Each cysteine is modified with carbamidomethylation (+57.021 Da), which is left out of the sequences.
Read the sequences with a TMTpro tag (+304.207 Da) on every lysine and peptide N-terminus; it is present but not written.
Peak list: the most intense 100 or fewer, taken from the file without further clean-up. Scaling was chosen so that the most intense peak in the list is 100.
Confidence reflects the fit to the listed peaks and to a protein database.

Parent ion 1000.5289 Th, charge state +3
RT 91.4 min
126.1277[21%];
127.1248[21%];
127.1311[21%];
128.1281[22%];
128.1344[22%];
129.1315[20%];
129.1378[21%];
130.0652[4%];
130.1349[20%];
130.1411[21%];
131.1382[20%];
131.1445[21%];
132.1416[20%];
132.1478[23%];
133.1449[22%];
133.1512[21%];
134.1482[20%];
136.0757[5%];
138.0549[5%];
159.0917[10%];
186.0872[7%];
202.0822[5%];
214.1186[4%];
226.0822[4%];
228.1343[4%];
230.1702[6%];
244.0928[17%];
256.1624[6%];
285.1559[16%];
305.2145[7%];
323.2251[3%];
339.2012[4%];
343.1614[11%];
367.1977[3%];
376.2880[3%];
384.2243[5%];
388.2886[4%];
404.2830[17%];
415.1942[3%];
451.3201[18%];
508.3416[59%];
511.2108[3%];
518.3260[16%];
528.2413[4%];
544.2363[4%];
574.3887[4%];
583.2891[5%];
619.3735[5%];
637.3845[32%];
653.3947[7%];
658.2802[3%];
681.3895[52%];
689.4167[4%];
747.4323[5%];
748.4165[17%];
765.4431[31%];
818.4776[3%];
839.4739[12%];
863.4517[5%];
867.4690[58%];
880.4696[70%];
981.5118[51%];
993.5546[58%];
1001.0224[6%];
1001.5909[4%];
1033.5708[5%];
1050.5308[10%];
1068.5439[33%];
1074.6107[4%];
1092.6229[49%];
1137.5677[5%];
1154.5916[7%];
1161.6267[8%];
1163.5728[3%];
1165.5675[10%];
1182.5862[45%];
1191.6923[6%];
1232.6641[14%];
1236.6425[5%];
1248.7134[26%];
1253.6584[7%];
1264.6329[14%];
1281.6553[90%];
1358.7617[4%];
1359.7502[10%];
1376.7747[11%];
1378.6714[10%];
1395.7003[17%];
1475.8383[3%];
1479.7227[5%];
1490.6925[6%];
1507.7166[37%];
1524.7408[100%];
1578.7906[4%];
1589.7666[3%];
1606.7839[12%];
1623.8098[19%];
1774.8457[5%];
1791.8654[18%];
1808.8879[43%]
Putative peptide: VNYWNSNVNEVQGVVIDQEGK
Probability correct: 0.99
Runners-up: n/a
Calculated mass: 2998.5645 Da
Precursor error: +0.1 ppm
Explained intensity: 92%
Backbone bonds with an ion: 20 of 20
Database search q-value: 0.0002
Species: Rattus norvegicus
Residues the ladder does not order: none
Annotation:
126.1277 reporter ion
127.1248 reporter ion
127.1311 reporter ion
128.1281 reporter ion
128.1344 reporter ion
129.1315 reporter ion
129.1378 reporter ion
130.1349 reporter ion
130.1411 reporter ion
131.1382 reporter ion
131.1445 reporter ion
132.1416 reporter ion
132.1478 reporter ion
133.1449 reporter ion
133.1512 reporter ion
134.1482 reporter ion
136.0757 Y immonium
159.0917 W immonium
186.0872 internal QG
202.0822 internal NS
214.1186 internal NV
226.0822 internal NE-H2O
228.1343 internal VQ
244.0928 internal NE
285.1559 internal VQG
305.2145 whole tag
343.1614 internal VNE
376.2880 a1
384.2243 internal VQGV
404.2830 b1
415.1942 internal NSNV
451.3201 y1
508.3416 y2
518.3260 b2
619.3735 y3-H2O
637.3845 y3
653.3947 a3
681.3895 b3
747.4323 y4-H2O
748.4165 y4-NH3
765.4431 y4
839.4739 a4
863.4517 y5-NH3
867.4690 b4
880.4696 y5
981.5118 b5
993.5546 y6
1050.5308 b6-H2O
1068.5439 b6
1074.6107 y7-H2O
1092.6229 y7
1154.5916 a7
1165.5675 b7-NH3
1182.5862 b7
1191.6923 y8
1248.7134 y9
1253.6584 a8
1264.6329 b8-NH3
1281.6553 b8
1358.7617 y10-H2O
1359.7502 y10-NH3
1376.7747 y10
1378.6714 b9-NH3
1395.7003 b9
1475.8383 y11
1507.7166 b10-NH3
1524.7408 b10
1606.7839 b11-NH3
1623.8098 b11
1791.8654 b13-NH3
1808.8879 b13

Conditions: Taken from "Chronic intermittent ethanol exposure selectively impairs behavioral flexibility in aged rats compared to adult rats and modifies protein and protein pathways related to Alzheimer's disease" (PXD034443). organism=Rattus norvegicus. Sample details: material: hippocampus; time: young adult (8 weeks old at start); tmt mix: ethanol gavage and water gavage rats; fraction: 1. The protease used was trypsin. Source instrument: Q Exactive HF.